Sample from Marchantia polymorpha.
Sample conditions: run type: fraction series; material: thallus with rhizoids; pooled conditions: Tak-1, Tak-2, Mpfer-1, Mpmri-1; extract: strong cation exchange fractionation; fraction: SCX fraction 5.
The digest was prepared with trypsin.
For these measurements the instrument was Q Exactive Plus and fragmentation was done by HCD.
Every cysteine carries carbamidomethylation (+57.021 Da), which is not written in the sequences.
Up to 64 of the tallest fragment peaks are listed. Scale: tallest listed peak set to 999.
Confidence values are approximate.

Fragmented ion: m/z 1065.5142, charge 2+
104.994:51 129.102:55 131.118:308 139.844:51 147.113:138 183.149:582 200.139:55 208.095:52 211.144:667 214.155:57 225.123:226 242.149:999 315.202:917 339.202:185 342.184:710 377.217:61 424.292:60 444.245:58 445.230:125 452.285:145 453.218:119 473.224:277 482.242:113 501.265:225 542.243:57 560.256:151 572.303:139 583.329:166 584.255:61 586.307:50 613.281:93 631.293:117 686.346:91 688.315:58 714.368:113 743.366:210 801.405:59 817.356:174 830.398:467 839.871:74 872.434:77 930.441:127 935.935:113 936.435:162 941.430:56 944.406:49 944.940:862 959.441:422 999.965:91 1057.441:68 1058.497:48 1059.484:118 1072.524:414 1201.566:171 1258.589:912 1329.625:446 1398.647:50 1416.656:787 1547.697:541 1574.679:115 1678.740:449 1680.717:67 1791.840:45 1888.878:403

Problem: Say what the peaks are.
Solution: y1 +K = 147.113 | y3 +PA = 315.202 | y4 +E = 444.245 | y5 +G = 501.265 | y6 +A = 572.303 | y7 +N = 686.346 | y8 +G = 743.366 | y9 +S = 830.398 | y10 +E = 959.441 | y11 +L = 1072.524 | y12 +E = 1201.566 | y13 +G = 1258.589 | y14 +A = 1329.625 | y15 +S = 1416.656 | y16 +M = 1547.697 | y17 +M = 1678.740 | y17^2+ = 839.871 | y19 +PI = 1888.878 | y19^2+ = 944.940 | b2 +IQ = 242.149 | b3 +P = 339.202 | b4 +I = 452.285 | b5 +M = 583.329 | b6 +M = 714.368 | b7 +S = 801.405 | b8 +A = 872.434 | b10 +GE = 1058.497 | y1-18 = 129.102 | y2-18 = 200.139 | y10-18 = 941.430 | y15-18 = 1398.647 | y19-18^2+ = 935.935 | y19-17^2+ = 936.435 | y20-18^2+ = 999.965 | b2-17 = 225.123 | a2 = 214.155 | a4 = 424.292 | int PI-28 = 183.149 | int PI = 211.144 | int PIM = 342.184 | int PIMM = 473.224 | int PIMMS = 560.256 | int PIMMSA = 631.293

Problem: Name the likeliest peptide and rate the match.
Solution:
* IQPIMMSAGELESGNAGEPAK	firm

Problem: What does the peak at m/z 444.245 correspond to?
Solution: m/z 444.245 is y4: the last 4 residues (EPAK), charge 1+.

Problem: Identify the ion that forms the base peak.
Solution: Ion: b2. m/z: 242.149. Corresponds to the first 2 residues (IQ), charge 1+.